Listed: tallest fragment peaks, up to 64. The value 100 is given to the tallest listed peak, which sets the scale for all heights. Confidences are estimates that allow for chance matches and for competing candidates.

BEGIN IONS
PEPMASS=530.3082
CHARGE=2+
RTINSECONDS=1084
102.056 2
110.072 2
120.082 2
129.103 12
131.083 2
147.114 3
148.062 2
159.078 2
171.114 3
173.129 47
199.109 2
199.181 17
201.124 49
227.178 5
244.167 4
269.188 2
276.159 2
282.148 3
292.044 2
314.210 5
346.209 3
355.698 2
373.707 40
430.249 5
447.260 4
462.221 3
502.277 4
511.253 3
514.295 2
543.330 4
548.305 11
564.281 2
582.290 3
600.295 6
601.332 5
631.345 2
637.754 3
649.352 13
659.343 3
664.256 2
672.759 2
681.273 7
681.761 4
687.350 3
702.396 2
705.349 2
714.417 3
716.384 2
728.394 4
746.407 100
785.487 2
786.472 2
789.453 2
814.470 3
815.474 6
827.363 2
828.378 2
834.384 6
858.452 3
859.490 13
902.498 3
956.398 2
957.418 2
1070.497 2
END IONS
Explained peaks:
mz,ion
147.114,y1
346.209,y4
447.260,y5
548.305,y6
649.352,y7
746.407,y8
373.707,y8 2+
859.490,y9
430.249,y9 2+
201.124,b2
314.210,b3
129.103,y1-H2O
631.345,y7-H2O
728.394,y8-H2O
173.129,a2
131.083,int TG-CO
159.078,int TG
171.114,int PT-CO
199.109,int PT
199.181,int II-CO
227.178,int II
Peptide: SIIPTTTGAAK
Conf.: confident, 99%
Formula: C46H82N12O16
Calculated monoisotopic mass: 1058.5972 Da
Error: +4.4 ppm
Matched intensity: 74%
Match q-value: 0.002
Neutral mass: 1058.602 Da
Specificity: one end was not made by the enzyme
Residues whose order the peaks leave open: S1-I2, G8-A10

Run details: Sample source (organism): Desulfofundulus sp. TPOSR. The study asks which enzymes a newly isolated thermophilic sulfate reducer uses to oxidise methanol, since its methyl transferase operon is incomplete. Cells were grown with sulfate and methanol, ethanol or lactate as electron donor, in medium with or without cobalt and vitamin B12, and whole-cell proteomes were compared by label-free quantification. Sample conditions: strain: TPOSR (DSM 110707); genome: GCF_011393055.1; material: cells; treatment: lactate (20 mM) as electron donor; time: mid-exponential phase. The digesting enzyme was trypsin. Mass spectrometer Orbitrap Exploris 480, fragmentation HCD.